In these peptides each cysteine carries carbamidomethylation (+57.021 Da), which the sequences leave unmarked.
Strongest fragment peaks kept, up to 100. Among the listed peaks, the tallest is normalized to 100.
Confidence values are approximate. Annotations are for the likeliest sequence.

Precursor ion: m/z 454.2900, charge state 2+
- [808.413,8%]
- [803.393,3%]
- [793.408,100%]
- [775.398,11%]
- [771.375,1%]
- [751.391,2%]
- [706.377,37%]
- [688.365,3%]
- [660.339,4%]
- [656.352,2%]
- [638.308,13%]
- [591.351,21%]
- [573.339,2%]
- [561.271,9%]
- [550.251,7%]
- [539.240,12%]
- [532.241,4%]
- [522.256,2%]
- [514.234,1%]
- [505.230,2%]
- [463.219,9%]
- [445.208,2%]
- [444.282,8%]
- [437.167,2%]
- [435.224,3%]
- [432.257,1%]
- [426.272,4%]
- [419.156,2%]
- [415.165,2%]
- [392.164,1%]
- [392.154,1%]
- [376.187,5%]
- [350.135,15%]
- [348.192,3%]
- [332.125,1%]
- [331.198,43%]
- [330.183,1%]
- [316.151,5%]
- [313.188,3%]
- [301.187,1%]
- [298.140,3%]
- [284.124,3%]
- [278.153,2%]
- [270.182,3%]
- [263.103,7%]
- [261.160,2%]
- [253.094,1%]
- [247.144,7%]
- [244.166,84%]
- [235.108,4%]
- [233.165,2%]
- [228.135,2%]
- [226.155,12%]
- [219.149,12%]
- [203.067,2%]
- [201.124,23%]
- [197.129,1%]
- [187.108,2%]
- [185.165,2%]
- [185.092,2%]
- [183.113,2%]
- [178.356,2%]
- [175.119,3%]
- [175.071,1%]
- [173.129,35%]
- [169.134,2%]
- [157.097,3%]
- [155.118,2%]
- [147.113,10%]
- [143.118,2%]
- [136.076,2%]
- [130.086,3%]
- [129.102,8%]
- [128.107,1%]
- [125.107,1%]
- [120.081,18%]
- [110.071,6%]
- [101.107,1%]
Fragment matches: -
Suggested sequence: unassigned

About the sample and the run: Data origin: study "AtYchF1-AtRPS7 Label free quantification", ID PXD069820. Sample species: Arabidopsis thaliana. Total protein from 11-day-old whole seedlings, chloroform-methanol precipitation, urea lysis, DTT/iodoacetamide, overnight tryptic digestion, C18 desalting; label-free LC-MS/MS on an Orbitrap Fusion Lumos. Conditions of this sample: material: whole seedlings; time: 11 days old. Enzyme: trypsin. Instrument and fragmentation method: Orbitrap Fusion Lumos, HCD.